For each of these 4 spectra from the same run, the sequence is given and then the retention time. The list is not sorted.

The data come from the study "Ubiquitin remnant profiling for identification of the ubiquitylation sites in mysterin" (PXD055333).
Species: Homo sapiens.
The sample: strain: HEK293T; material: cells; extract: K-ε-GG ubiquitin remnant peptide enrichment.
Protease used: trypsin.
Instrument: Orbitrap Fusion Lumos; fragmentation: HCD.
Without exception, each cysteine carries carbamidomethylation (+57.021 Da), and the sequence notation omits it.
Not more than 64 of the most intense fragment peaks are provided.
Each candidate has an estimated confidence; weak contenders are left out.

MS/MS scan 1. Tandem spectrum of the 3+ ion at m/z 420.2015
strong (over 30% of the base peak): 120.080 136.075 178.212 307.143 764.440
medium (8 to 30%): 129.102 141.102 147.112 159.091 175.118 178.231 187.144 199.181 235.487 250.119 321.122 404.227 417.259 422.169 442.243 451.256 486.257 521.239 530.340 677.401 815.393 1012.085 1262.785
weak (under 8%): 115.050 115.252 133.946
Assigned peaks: 147.11 is y1 +K, 307.14 is y2 +C, 422.17 is y3 +D, 521.24 is y4 +V, 129.10 is y1-18, 250.12 is a2, 120.08 is imm. F, 136.08 is imm. Y
Peptide: NYFAK(gg)VDCK, probability 99%
Recorded at 45.8 min

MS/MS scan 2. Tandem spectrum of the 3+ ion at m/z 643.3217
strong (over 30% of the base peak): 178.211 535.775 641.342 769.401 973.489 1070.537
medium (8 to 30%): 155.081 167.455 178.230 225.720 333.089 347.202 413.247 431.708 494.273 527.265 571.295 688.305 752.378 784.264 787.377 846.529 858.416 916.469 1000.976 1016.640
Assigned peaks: 347.20 is y3 +ATR, 494.27 is y4 +F, 641.34 is y5 +F, 769.40 is y6 +Q, 916.47 is y7 +F, 973.49 is y8 +G, 1070.54 is y9 +P, 535.78 is y9^2+, 571.30 is y10^2+ +A, 333.09 is b3 +GDC, 688.31 is b5 +LK(gg), 787.38 is b6 +V, 858.42 is b7 +A, 752.38 is y6-17, 527.27 is y9-17^2+, 155.08 is PG internal
Peptide: GDCLK(gg)VAPGFQFFATR, probability 99%
Recorded at 79.7 min

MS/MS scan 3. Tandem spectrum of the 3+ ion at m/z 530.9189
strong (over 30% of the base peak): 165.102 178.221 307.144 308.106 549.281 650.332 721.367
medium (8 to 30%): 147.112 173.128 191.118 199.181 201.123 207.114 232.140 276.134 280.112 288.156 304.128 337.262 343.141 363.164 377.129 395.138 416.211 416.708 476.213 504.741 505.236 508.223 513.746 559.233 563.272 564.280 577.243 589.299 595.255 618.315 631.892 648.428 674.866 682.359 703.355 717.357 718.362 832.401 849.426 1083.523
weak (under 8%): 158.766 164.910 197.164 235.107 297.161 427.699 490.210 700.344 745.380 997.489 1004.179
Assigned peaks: 147.11 is y1 +K, 307.14 is y2 +C, 549.28 is y3 +K(gg), 650.33 is y4 +T, 721.37 is y5 +A, 849.43 is y6 +Q, 1083.52 is y8 +SF, 308.11 is b2 +FC, 395.14 is b3 +S, 508.22 is b4 +L, 595.26 is b5 +S, 703.36 is y5-18, 832.40 is y6-17, 416.21 is y6-18^2+, 416.71 is y6-17^2+, 377.13 is b3-18, 490.21 is b4-18, 577.24 is b5-18, 280.11 is a2, 173.13 is SL-28 internal, 201.12 is SL internal, 207.11 is SF-28 internal, 235.11 is SF internal, 276.13 is FQ internal, 288.16 is SLS internal, 363.16 is SFQ internal
Peptide: FCSLSFQATK(gg)CK, probability 99%
Recorded at 52.6 min

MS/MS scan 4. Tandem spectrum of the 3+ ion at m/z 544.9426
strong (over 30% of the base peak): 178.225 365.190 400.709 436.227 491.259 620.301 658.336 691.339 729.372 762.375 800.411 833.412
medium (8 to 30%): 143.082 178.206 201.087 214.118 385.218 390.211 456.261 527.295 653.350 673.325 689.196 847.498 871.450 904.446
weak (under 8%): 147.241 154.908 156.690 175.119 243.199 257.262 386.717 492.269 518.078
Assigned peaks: 175.12 is y1 +R, 390.21 is y3 +SQ, 491.26 is y4 +T, 620.30 is y5 +E, 691.34 is y6 +A, 762.38 is y7 +A, 833.41 is y8 +A, 904.45 is y9 +A, 385.22 is b3 +AK(gg)A, 456.26 is b4 +A, 527.30 is b5 +A, 658.34 is b6 +M, 729.37 is b7 +A, 365.19 is b7^2+, 800.41 is b8 +A, 400.71 is b8^2+, 871.45 is b9 +A, 436.23 is b9^2+, 673.33 is y6-18, 143.08 is AA internal, 201.09 is AE internal, 214.12 is AAA internal
Peptide: AK(gg)AAAMAAAAAETSQR, probability 99%
Recorded at 45.8 min